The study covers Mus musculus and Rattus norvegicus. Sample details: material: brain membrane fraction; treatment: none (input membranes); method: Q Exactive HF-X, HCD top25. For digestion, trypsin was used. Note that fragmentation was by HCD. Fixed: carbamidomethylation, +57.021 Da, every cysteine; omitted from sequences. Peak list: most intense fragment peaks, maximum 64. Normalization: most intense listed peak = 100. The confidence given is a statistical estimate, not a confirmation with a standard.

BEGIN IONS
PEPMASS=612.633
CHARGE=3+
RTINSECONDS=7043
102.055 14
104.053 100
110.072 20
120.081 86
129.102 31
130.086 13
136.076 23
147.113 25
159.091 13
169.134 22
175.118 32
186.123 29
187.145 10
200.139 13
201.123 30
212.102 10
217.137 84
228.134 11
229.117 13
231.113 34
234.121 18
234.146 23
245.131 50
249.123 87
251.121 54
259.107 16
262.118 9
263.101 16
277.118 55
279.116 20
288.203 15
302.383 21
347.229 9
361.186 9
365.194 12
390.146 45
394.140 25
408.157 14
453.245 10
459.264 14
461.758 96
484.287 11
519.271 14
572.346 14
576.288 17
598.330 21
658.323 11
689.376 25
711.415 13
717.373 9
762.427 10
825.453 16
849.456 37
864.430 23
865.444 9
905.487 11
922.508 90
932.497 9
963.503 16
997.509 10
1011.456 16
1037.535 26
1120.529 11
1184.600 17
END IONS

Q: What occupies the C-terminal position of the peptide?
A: Lysine, K.

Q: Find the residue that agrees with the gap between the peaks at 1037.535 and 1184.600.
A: Here the gap is 147.065, a match for phenylalanine (F) with its residue mass of 147.068.

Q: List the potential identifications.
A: EFMIMFDPNINHISK
Confidence in the match: 0.99

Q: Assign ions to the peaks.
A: y(1) (147.113), y(2) (234.146), y(3) (347.229), y(4) (484.287), y(5) (598.330), y(6) (711.415), y(7) (825.453), y(8) (922.508), y(8) 2+ (461.758), y(9) (1037.535), y(9) 2+ (519.271), y(10) (1184.600), y(11) 2+ (658.323), b(2) (277.118), b(3) (408.157), y(1)-H2O (129.102), y(1)-NH3 (130.086), y(8)-NH3 (905.487), y(8)-NH3 2+ (453.245), b(2)-H2O (259.107), b(3)-H2O (390.146), a(1) (102.055), a(2) (249.123), int(NI-CO) (200.139), int(IS) (201.123), int(PN) (212.102), int(MI-CO) (217.137), int(NI) (228.134), int(MI) (245.131), int(FM-CO) (251.121), int(FD) (263.101), int(FM) (279.116), int(INH) (365.194), int(MFD) (394.140), int(PNINH) (576.288), int(PNINHI) (689.376), immonium M (104.053), immonium H (110.072), immonium F (120.081)

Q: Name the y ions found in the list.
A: y1, y2, y3, y4, y5, y6, y7, y8, y9, y10 and y11.

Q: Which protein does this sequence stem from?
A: Sacsin (Sacs, Q9JLC8, Mus musculus), residues 1578 to 1592; number of other genes with the same peptide: 1.

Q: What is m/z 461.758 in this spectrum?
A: m/z 461.758 is y(8) 2+: the last 8 residues (PNINHISK), charge 2+.

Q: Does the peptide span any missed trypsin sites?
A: Zero missed sites.